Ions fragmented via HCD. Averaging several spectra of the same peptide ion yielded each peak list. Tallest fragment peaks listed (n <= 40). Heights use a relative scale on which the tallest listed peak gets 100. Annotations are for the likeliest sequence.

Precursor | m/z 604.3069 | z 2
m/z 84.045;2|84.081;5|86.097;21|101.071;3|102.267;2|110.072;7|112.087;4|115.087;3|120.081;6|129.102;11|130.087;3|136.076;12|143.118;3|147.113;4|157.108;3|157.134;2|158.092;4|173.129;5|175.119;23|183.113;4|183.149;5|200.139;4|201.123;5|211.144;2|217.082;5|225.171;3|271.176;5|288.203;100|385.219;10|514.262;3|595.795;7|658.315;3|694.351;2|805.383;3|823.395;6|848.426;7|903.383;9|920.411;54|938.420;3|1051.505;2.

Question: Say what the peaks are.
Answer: 175.119 is y_1; 288.203 is y_2; 694.351 is y_6; 823.395 is y_7; 938.420 is y_8; 1051.505 is y_9; 385.219 is b_3; 514.262 is b_4; 658.315 is b_6; 805.383 is b_7; 920.411 is b_8; 157.108 is y_1-H2O; 158.092 is y_1-NH3; 271.176 is y_2-NH3; 903.383 is b_8-NH3; 595.795 is p-NH3²⁺; 217.082 is int ES; 84.045 is imm E-H2O; 86.097 is imm L/I; 112.087 is imm R-NH3; 120.081 is imm F

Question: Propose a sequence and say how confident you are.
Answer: RIDESGFDIR
Match confidence: very strong, 99%

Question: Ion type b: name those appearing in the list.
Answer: b3, b4, b6, b7 and b8.

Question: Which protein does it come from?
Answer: Ribulose-phosphate 3-epimerase (rpe, P0AG07), residues 164 to 173.